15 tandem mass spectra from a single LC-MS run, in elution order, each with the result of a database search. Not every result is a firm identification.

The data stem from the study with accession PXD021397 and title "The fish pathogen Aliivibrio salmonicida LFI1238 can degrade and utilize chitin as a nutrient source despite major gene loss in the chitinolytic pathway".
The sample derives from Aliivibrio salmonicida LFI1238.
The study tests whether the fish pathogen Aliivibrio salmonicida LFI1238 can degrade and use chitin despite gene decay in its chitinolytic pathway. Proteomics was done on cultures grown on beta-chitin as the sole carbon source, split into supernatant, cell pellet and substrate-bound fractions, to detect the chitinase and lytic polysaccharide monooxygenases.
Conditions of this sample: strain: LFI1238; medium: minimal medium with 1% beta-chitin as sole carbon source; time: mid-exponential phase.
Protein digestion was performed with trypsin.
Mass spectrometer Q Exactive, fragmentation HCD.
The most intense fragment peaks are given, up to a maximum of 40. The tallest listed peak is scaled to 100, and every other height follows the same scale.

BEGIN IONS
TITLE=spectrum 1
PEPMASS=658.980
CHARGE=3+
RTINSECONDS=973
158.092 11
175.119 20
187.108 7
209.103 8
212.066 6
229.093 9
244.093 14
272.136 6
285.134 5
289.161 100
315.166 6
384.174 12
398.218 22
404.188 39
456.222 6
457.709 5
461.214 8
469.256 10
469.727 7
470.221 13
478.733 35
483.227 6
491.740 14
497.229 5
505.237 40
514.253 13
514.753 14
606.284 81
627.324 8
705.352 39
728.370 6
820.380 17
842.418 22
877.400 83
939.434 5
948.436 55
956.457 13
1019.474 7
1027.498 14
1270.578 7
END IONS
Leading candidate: IFHAGTTNNAAGDVTTN[+0.9840]GGR
Match confidence: near certain, 99%
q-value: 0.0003 | Source protein: Phosphoribosylamine--glycine ligase (purD, B6ENA9) | Residues: 363-382 | Order not fixed by the main ion series: I1-H3, G5-T6
Peak assignments: y1 +R (175.119) | y3 +GG (289.161) | y4 +N[+0.9840] (404.188) | y5 +T (505.237) | y6 +T (606.284) | y7 +V (705.352) | y8 +D (820.380) | y9 +G (877.400) | y10 +A (948.436) | y11 +A (1019.474) | b3 +IFH (398.218) | b4 +A (469.256) | b6 +GT (627.324) | b7 +T (728.370) | b8 +N (842.418) | b9 +N (956.457) | b9(2+) (478.733) | b10 +A (1027.498) | b10(2+) (514.253) | b13 +AGD (1270.578) | y1-NH3 (158.092) | y3-NH3 (272.136) | b9-NH3 (939.434) | b9-H2O(2+) (469.727) | b9-NH3(2+) (470.221) | internal-HA (209.103) | internal-NN (229.093) | internal-AGD (244.093) | internal-FH (285.134) | b10(2+) 13C (514.753)

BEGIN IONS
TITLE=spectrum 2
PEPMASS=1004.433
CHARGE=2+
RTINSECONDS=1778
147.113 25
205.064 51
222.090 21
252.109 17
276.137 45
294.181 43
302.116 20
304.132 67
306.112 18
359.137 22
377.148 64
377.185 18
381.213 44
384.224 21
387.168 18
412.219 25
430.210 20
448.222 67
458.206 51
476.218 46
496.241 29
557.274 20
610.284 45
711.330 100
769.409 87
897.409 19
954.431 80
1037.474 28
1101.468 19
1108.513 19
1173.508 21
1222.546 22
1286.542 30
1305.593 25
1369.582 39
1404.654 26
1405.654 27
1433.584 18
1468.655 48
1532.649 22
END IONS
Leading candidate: ATM[+15.9949]GVVMNAM[+31.9898]GWTNDSFK
Match confidence: toss-up, 50%
Other contenders: ATM[+15.9949]GVVM[+31.9898]NAMGWTNDSFK (toss-up, 40%)
These differ only in where the modification sits.
Source protein: Exported protein (VSAL_I0356, B6EL36) | Residues: 155-172
Peak assignments (first sequence): y1 +K (147.113) | y2 +F (294.181) | y3 +S (381.213) | y4 +D (496.241) | y5 +N (610.284) | y6 +T (711.330) | y7 +W (897.409) | y8 +G (954.431) | y12 (1433.584) | y13 +V (1532.649) | b4 (377.148) | b5 +V (476.218) | b3-H2O (302.116) | b4-H2O (359.137) | b5-CH4SO (412.219) | b5-H2O (458.206) | b6-H2O (557.274) | a5 (448.222) | internal-M[+15.9949]G (205.064) | internal-M[+15.9949]GV (304.132) | internal-TM[+15.9949]G (306.112)

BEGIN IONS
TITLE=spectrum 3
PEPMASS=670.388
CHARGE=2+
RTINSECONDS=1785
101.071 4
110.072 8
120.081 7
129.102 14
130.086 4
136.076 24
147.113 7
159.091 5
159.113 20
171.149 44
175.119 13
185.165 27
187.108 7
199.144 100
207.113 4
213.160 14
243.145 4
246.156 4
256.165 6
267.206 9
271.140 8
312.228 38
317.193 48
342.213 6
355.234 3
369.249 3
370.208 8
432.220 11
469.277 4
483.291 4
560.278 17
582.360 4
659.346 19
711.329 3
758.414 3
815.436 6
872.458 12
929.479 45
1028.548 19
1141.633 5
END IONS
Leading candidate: VVIVGGGVVGAN[+0.9840]AAR
Match confidence: near certain, 99%
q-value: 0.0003 | Source protein: Alanine dehydrogenase (aladh, B6ENN0) | Residues: 171-185 | Order not fixed by the main ion series: G10-A11
Peak assignments: y1 +R (175.119) | y2 +A (246.156) | y3 +A (317.193) | y4 +N[+0.9840] (432.220) | y6 +GA (560.278) | y7 +V (659.346) | y8 +V (758.414) | y9 +G (815.436) | y10 +G (872.458) | y11 +G (929.479) | y12 +V (1028.548) | y13 +I (1141.633) | b2 +VV (199.144) | b3 +I (312.228) | b7 (582.360) | a2 (171.149) | internal-VI-CO (185.165) | internal-VI (213.160) | internal-GVV (256.165) | internal-VGGG (271.140) | internal-VIVG (369.249)

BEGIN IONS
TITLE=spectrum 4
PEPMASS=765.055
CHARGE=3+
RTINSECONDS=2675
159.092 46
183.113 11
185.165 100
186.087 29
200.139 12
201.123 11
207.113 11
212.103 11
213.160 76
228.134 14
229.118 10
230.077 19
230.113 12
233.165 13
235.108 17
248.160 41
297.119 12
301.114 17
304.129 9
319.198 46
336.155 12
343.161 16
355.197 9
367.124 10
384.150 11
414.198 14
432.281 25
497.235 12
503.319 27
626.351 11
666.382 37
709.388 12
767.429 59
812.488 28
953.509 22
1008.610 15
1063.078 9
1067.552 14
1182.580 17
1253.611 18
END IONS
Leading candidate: LVIDNATQGQAN[+0.9840]NWTYALATK
Match confidence: very likely, 95%
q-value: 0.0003 | Source protein: GlcNAc-binding protein A (gbpA, B6EQB6) | Residues: 252-272 | Order not fixed by the main ion series: L1-V2, I3-A6, T7-Q10, T20-K21
Peak assignments: y2 +TK (248.160) | y3 +A (319.198) | y4 +L (432.281) | y5 +A (503.319) | y6 +Y (666.382) | y7 +T (767.429) | y8 +W (953.509) | y9 +N (1067.552) | y10 +N[+0.9840] (1182.580) | y11 +A (1253.611) | b2 +LV (213.160) | b6 (626.351) | b7-H2O (709.388) | a2 (185.165) | internal-NA (186.087) | internal-ID-CO (201.123) | internal-YA-CO (207.113) | internal-TQ-H2O (212.103) | internal-ID (229.118) | internal-DN (230.077) | internal-TQ (230.113) | internal-YA (235.108) | internal-DNA (301.114) | internal-TYA (336.155) | internal-IDN (343.161) | internal-IDNA (414.198) | imm W (159.092)

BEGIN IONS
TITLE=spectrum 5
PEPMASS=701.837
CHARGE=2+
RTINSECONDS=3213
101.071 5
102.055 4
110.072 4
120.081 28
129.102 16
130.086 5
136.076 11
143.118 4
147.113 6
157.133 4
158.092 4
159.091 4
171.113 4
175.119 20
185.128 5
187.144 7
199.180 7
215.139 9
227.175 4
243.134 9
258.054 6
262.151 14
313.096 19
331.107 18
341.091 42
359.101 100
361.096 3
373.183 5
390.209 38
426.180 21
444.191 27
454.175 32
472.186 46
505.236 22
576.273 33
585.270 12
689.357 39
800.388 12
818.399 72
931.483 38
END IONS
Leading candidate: C[+57.0215]N[-17.0265]TLIELADQSR
Match confidence: likely, 75%
Peak assignments: y1 +R (175.119) | y2 +S (262.151) | y3 +Q (390.209) | y4 +D (505.236) | y5 +A (576.273) | y6 +L (689.357) | y7 +E (818.399) | y8 +I (931.483) | b2 +C[+57.0215]N[-17.0265] (258.054) | b3 +T (359.101) | b4 +L (472.186) | b5 +I (585.270) | y1-NH3 (158.092) | y3-NH3 (373.183) | y7-H2O (800.388) | b3-H2O (341.091) | b4-H2O (454.175) | a3 (331.107) | a4 (444.191) | internal-LA-CO (157.133) | internal-LA (185.128) | internal-TL-CO (187.144) | internal-LI-CO (199.180) | internal-TL (215.139) | internal-LI (227.175) | internal-IE (243.134) | imm Q (101.071) | imm E (102.055)

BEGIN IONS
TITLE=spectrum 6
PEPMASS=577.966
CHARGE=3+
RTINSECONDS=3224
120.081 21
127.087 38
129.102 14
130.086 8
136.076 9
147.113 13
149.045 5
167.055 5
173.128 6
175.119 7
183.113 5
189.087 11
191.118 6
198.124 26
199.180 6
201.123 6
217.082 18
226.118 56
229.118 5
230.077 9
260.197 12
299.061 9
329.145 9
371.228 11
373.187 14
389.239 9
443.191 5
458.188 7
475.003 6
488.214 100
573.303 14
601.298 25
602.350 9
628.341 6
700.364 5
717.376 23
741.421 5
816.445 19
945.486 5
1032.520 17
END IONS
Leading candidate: [+57.0215]-PAFDIVSEVDNVELK
Match confidence: likely, 75%
Peak assignments: y1 +K (147.113) | y2 +L (260.197) | y3 +E (389.239) | y5 +NV (602.350) | y6 +D (717.376) | y7 +V (816.445) | y8 +E (945.486) | y9 +S (1032.520) | b2 +[+57.0215]-PA (226.118) | b3 +F (373.187) | b4 +D (488.214) | b5 +I (601.298) | b6 +V (700.364) | y1-H2O (129.102) | y1-NH3 (130.086) | y3-H2O (371.228) | a1 (127.087) | a2 (198.124) | a5 (573.303) | internal-SE-CO (189.087) | internal-DI-CO (201.123) | internal-SE (217.082) | internal-DI (229.118) | internal-DN (230.077) | internal-VDN (329.145) | internal-EVDN (458.188) | imm F (120.081)

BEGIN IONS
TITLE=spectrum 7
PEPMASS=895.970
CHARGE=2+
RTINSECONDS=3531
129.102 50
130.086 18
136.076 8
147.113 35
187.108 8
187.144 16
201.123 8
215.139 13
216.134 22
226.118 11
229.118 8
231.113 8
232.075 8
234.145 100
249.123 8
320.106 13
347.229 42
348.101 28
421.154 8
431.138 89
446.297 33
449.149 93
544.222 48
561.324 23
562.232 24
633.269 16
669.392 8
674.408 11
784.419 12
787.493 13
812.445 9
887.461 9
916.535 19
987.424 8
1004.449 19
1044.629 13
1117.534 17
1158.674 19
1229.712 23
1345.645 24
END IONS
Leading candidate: C[+39.9949]GFTLANKELIDVLSK
Match confidence: likely, 70%
Peak assignments: y1 +K (147.113) | y2 +S (234.145) | y3 +L (347.229) | y4 +V (446.297) | y5 +D (561.324) | y6 +I (674.408) | y7 +L (787.493) | y8 +E (916.535) | y9 +K (1044.629) | y10 +N (1158.674) | y11 +A (1229.712) | b3 +C[+39.9949]GF (348.101) | b4 +T (449.149) | b5 +L (562.232) | b6 +A (633.269) | b9 +NKE (1004.449) | b10 +L (1117.534) | b12 +ID (1345.645) | y1-H2O (129.102) | y1-NH3 (130.086) | y2-H2O (216.134) | b4-H2O (431.138) | b5-H2O (544.222) | b9-NH3 (987.424) | a3 (320.106) | a4 (421.154) | parent-NH3(2+) (887.461) | internal-TL-CO (187.144) | internal-LS (201.123) | internal-TL (215.139) | internal-ID (229.118) | internal-FT-H2O (231.113) | internal-FT (249.123)

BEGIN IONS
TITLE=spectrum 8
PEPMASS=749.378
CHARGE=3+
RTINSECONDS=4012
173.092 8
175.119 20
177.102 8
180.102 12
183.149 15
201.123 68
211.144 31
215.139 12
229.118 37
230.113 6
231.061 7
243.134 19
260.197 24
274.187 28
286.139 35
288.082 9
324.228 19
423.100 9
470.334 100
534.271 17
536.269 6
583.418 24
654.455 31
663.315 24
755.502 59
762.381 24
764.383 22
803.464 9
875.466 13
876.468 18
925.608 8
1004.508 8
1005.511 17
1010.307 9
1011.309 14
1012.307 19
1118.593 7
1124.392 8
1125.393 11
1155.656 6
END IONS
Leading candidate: DLGFN[+0.9840]NTQEADDGLTALPLLK
Match confidence: long shot, 35%
Other contenders: DLGFNN[+0.9840]TQEADDGLTALPLLK (long shot, 30%); DLGFNNTQ[+0.9840]EADDGLTALPLLK (long shot, 20%)
These differ only in where the modification sits.
Source protein: Chemotaxis protein CheY-3 (cheY, B6EJB9) | Residues: 22-42
Peak assignments (first sequence): y2 +LK (260.197) | y4 +PL (470.334) | y5 +L (583.418) | y6 +A (654.455) | y7 +T (755.502) | y9 +GL (925.608) | y11 +DD (1155.656) | b2 +DL (229.118) | b3 +G (286.139) | a2 (201.123) | internal-TA (173.092) | internal-LP-CO (183.149) | internal-LP (211.144) | internal-LT (215.139) | internal-TQ (230.113) | internal-DD (231.061) | internal-DDG (288.082) | internal-LPL (324.228)

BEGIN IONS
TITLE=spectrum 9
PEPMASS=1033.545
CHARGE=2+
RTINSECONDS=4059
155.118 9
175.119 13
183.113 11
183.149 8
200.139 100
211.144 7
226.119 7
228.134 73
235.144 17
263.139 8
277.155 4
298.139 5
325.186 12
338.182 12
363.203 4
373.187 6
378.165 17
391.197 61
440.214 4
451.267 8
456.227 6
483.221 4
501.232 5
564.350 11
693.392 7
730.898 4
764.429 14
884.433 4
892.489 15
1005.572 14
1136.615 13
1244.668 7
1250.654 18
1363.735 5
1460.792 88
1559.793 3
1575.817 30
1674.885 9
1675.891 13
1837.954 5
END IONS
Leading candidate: NIYVDPLNMLQAELLYR picked at isotope +1
Match confidence: near certain, 99%
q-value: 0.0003 | Source protein: Phosphoenolpyruvate carboxylase (ppc, B6EMN4) | Residues: 830-846 | Order not fixed by the main ion series: N1-I2
Peak assignments: y1 +R (175.119) | y2 +Y (338.182) | y3 +L (451.267) | y4 +L (564.350) | y5 +E (693.392) | y6 +A (764.429) | y7 +Q (892.489) | y8 +L (1005.572) | y9 +M (1136.615) | y10 +N (1250.654) | y11 +L (1363.735) | y12 +P (1460.792) | y12(2+) (730.898) | y13 +D (1575.817) | y14 +V (1674.885) | y15 +Y (1837.954) | b2 +NI (228.134) | b3 +Y (391.197) | b3-H2O (373.187) | a2 (200.139) | a3 (363.203) | internal-PL-CO (183.149) | internal-PL (211.144) | internal-YV-CO (235.144) | internal-YV (263.139) | internal-IY (277.155) | internal-PLN (325.186) | internal-YVD (378.165) | internal-DPLN (440.214) | internal-PLNM (456.227) | y14 13C (1675.891)

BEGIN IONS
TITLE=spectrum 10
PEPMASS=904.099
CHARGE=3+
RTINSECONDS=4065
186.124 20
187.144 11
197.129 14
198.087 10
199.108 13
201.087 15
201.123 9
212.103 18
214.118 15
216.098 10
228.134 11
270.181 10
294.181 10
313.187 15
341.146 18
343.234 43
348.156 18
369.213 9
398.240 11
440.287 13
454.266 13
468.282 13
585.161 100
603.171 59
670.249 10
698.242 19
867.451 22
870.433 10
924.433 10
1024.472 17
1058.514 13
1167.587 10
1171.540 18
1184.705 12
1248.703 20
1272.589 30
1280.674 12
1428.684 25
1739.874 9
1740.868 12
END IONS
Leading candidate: C[+39.9949]DENTIGVVPTLGVTFTC[+57.0215]QYEPVK
Match confidence: long shot, 35%
Peak assignments: y3 +PVK (343.234) | y8 (1024.472) | y9 +F (1171.540) | y10 +T (1272.589) | y12 +GV (1428.684) | y15 +PTL (1739.874) | y15(2+) (870.433) | b5 (603.171) | y4-H2O (454.266) | b5-H2O (585.161) | b6-H2O (698.242) | internal-VP (197.129) | internal-NT-H2O (198.087) | internal-PT (199.108) | internal-VT (201.123) | internal-NT (216.098) | internal-IGV (270.181) | internal-PTLG (369.213) | internal-PTLGV (468.282) | y15 13C (1740.868)

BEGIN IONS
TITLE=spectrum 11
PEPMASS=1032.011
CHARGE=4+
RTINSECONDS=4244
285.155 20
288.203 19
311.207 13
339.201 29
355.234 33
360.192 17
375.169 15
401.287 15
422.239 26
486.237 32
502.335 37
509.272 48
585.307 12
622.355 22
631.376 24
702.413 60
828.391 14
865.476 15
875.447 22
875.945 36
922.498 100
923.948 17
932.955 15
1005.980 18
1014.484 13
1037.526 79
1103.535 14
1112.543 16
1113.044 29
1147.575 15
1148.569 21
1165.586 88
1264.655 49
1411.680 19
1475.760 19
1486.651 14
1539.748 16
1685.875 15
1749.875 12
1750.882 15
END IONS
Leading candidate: QLINGLVDAWVHTC[+57.0215]EQYLTMPIGAM[+15.9949]VQDGYAETLLR picked at isotope +3
Match confidence: very likely, 90%
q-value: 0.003 | Source protein: Iron-containing alcohol dehydrogenase (VSAL_I1094, B6EJ51) | Residues: 183-218 | Order not fixed by the main ion series: Q1-I3, N4-Q16, L18-M20, P21-I22, G23-A24, L35-R36
Peak assignments: y2 +LR (288.203) | y3 +L (401.287) | y4 +T (502.335) | y5 +E (631.376) | y6 +A (702.413) | y7 +Y (865.476) | y8 +G (922.498) | y9 +D (1037.526) | y10 +Q (1165.586) | y11 +V (1264.655) | y12 +M[+15.9949] (1411.680) | y14 +GA (1539.748) | y16 +PI (1749.875) | y16(2+) (875.447) | b3 +QLI (355.234) | b16(2+) (932.955) | b17(2+) +Y (1014.484) | y10-H2O (1147.575) | y16-CH4SO (1685.875) | b5-NH3 (509.272) | b6-NH3 (622.355) | b16-H2O(2+) (923.948) | b17-NH3(2+) (1005.980) | b19-H2O(2+) (1112.543) | b19-NH3(2+) (1113.044) | internal-ING (285.155) | internal-PIGA (339.201) | internal-M[+15.9949]VQ (375.169) | internal-PIGAM[+15.9949] (486.237) | internal-PIGAM[+15.9949]V (585.307) | y16(2+) 13C (875.945) | y10-H2O 13C (1148.569) | y16 13C (1750.882)

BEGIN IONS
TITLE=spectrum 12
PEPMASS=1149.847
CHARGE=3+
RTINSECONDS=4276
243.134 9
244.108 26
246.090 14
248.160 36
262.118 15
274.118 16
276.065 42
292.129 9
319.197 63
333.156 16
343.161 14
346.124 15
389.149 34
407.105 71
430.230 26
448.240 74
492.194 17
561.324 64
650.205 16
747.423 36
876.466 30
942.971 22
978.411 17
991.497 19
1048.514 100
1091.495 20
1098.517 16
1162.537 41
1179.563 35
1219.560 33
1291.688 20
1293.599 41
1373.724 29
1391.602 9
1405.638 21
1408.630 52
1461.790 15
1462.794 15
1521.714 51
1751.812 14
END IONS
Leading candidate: GFSEEDAKNLAGWMC[+57.0215]DILDNMGDESVIEATK picked at isotope +2
Match confidence: near certain, 99%
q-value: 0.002 | Source protein: Serine hydroxymethyltransferase (glyA, B6EHX0) | Residues: 372-402 | Order not fixed by the main ion series: G1-S3, E4-N9, M14-I17, S25-V26, T30-K31
Peak assignments: y2 +TK (248.160) | y3 +A (319.197) | y4 +E (448.240) | y5 +I (561.324) | y7 +SV (747.423) | y8 +E (876.466) | y9 +D (991.497) | y10 +G (1048.514) | y11 +M (1179.563) | y12 +N (1293.599) | y13 +D (1408.630) | y14 +L (1521.714) | b3 +GFS (292.129) | b9 (978.411) | b10 +L (1091.495) | b11 +A (1162.537) | b12 +G (1219.560) | b13 +W (1405.638) | y4-H2O (430.230) | y13-NH3 (1391.602) | b3-H2O (274.118) | internal-IE (243.134) | internal-GW (244.108) | internal-NM (246.090) | internal-C[+57.0215]D (276.065) | internal-LDN (343.161) | internal-SEE (346.124) | internal-C[+57.0215]DI (389.149) | internal-MC[+57.0215]D (407.105)

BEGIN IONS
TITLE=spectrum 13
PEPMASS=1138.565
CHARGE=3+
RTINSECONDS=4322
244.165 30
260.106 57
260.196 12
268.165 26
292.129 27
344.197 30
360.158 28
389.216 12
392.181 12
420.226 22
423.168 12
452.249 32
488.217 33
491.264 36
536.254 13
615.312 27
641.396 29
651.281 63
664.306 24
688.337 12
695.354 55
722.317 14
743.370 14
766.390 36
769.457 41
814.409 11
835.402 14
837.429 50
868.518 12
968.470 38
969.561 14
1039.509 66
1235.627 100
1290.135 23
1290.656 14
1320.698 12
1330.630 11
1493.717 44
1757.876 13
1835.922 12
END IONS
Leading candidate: DIMQYIAPTGPVYQAGTLSGNPVAMAAGFAC[+57.0215]LK picked at isotope +1
Match confidence: very likely, 85%
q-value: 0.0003 | Source protein: Glutamate-1-semialdehyde 2,1-aminomutase (hemL, B6EL04) | Residues: 281-313 | Order not fixed by the main ion series: D1-M3, I6-A7, P8-Q14, A15-L18, S19-N21, P22-V23, G28-F29, L32-K33
Peak assignments: y2 +LK (260.196) | y3 +C[+57.0215] (420.226) | y4 +A (491.264) | y6 +GF (695.354) | y7 +A (766.390) | y8 +A (837.429) | y9 +M (968.470) | y10 +A (1039.509) | y12 +PV (1235.627) | y15 +SGN (1493.717) | y19 (1835.922) | b3 +DIM (360.158) | b4 +Q (488.217) | b5 +Y (651.281) | b7 +IA (835.402) | internal-MQ (260.106) | internal-PVA (268.165) | internal-QY (292.129) | internal-MQY (423.168) | internal-PTGPV (452.249) | internal-IMQY (536.254) | internal-PTGPVY (615.312)

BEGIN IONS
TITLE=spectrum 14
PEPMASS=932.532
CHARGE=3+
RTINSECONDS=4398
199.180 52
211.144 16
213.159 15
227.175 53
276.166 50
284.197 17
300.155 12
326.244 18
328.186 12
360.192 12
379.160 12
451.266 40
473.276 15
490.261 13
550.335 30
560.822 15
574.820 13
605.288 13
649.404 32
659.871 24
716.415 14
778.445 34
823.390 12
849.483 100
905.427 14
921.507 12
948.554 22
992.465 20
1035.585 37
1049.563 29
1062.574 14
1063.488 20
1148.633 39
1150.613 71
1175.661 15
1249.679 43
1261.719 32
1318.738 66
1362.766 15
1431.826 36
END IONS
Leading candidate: IIVIESEHQVIGILVDSVAEVVYLR picked at isotope +2
Match confidence: near certain, 99%
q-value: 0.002 | Source protein: Chemotaxis protein CheW (cheW, B6EJB3) | Residues: 90-114 | Order not fixed by the main ion series: I4-H8, Y23-R25
Peak assignments: y3 +YLR (451.266) | y4 +V (550.335) | y5 +V (649.404) | y6 +E (778.445) | y7 +A (849.483) | y8 +V (948.554) | y9 +S (1035.585) | y10 +D (1150.613) | y11 +V (1249.679) | y12 +L (1362.766) | b2 +II (227.175) | b3 +V (326.244) | b8 (921.507) | b9 +Q (1049.563) | b10 +V (1148.633) | b10(2+) (574.820) | b11 +I (1261.719) | b12 +G (1318.738) | b12(2+) (659.871) | b13 +I (1431.826) | b13(2+) (716.415) | a2 (199.180) | internal-IV (213.159) | internal-IGI (284.197) | internal-VAE (300.155) | internal-LVD (328.186)

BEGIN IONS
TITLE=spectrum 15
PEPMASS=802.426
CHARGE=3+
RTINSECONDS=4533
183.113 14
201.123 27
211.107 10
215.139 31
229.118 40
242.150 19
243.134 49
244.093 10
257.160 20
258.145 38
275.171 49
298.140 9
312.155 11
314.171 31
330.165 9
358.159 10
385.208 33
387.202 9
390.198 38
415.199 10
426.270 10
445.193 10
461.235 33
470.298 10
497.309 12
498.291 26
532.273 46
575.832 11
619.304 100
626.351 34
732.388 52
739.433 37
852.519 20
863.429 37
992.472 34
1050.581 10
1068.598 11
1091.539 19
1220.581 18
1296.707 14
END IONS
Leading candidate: LEAAIQLIDTVEVEM[+15.9949]LSAADQK picked at isotope +2
Match confidence: very likely, 90%
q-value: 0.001 | Source protein: DUF3010 domain-containing protein (VSAL_II0589, B6ERL0) | Residues: 85-106 | Order not fixed by the main ion series: L1-E2, D9-T10, V11-E12, V13-M15, Q21-K22
Peak assignments: y2 +QK (275.171) | y3 +D (390.198) | y4 +A (461.235) | y5 +A (532.273) | y6 +S (619.304) | y7 +L (732.388) | b2 +LE (243.134) | b3 +A (314.171) | b4 +A (385.208) | b5 +I (498.291) | b6 +Q (626.351) | b7 +L (739.433) | b8 +I (852.519) | b10 +DT (1068.598) | b12 +VE (1296.707) | y2-H2O (257.160) | y2-NH3 (258.145) | b10-H2O (1050.581) | a2 (215.139) | a5 (470.298) | internal-TV-H2O (183.113) | internal-TV (201.123) | internal-ID (229.118) | internal-IQ (242.150) | internal-DQ (244.093) | internal-IDT-H2O (312.155) | internal-IDT (330.165) | internal-EVE (358.159) | internal-AIQL (426.270) | internal-DTVE (445.193)